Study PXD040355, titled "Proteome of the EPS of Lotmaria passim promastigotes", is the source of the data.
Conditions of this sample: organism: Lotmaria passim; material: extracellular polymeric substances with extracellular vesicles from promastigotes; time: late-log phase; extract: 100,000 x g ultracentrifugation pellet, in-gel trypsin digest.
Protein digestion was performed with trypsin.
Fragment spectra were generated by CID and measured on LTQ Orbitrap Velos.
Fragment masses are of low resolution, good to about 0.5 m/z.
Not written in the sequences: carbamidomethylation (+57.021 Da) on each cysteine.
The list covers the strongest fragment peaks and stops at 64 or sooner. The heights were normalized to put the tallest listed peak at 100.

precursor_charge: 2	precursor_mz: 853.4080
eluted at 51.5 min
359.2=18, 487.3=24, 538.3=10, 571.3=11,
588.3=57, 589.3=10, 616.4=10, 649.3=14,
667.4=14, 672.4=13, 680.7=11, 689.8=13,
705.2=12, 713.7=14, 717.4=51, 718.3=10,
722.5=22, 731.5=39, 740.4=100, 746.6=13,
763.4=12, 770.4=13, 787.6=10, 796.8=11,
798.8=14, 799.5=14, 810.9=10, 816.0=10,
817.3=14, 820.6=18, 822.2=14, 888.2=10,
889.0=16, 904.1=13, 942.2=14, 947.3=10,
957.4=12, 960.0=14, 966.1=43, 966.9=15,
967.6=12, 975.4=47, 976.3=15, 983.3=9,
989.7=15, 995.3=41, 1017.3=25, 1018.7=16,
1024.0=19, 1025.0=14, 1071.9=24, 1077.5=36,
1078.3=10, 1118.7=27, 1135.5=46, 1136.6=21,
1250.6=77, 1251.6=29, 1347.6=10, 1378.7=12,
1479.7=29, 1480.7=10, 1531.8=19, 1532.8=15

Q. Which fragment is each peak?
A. y3 (359.2), y4 (487.3), b5 (571.3), y5 (588.3), y5 13C (589.3), y11^2 (689.8), y6 (717.4), y6 13C (718.3), b6 (731.5), y12^2 (740.4), y8 (975.4), y8 13C (976.3), b8 (989.7), b9 or y9-NH3 (1118.7), y9 (1135.5), y9 13C (1136.6), y10 (1250.6), y10 13C (1251.6), b11 (1347.6), y11 (1378.7), y12 (1479.7), y12 13C (1480.7), b13 (1531.8), b13 13C (1532.8)

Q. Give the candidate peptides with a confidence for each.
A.
- LITQDCEEETQAIR - 99%